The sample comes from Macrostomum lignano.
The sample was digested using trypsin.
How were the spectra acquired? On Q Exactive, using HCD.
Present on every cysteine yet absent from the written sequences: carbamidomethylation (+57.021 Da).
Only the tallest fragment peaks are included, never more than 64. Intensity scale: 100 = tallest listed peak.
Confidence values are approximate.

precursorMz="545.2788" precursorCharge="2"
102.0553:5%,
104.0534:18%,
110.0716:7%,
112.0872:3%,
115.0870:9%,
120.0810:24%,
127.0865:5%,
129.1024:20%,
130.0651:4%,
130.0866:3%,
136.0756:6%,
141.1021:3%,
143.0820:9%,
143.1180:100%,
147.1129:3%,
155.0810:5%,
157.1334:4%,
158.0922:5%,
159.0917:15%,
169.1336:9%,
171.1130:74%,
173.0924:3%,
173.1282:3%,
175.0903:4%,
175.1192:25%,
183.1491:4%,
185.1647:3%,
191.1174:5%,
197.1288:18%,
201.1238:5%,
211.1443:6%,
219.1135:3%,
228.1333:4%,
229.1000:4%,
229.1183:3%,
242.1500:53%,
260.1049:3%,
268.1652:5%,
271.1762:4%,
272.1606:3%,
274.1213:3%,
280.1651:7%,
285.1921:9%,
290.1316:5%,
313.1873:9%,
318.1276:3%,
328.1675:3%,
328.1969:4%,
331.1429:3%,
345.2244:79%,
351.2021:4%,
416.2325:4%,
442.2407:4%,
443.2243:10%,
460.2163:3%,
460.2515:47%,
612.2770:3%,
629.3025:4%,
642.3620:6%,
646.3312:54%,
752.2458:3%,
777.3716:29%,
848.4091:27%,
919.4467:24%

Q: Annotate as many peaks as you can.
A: 104.05: immonium M; 112.09: immonium R-17; 115.09: int. AA-28; 143.08: int. AA; 143.12: a2; 158.09: y1-17; 159.09: immonium W; 171.11: b2; 175.12: y1; 242.15: b3; 271.18: y2-17; 274.12: int. AAM; 285.19: a4; 290.13: int. MW-28; 313.19: b4; 318.13: int. MW; 328.20: y3-17; 345.22: y3; 442.24: y4-18; 443.22: y4-17; 460.25: y4; 629.30: y5-17; 646.33: y5; 777.37: y6; 848.41: y7; 919.45: y8

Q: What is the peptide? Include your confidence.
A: GLAAMWN(+0.98)GLR
Match probability: 0.99

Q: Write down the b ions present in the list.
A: b2, b3 and b4.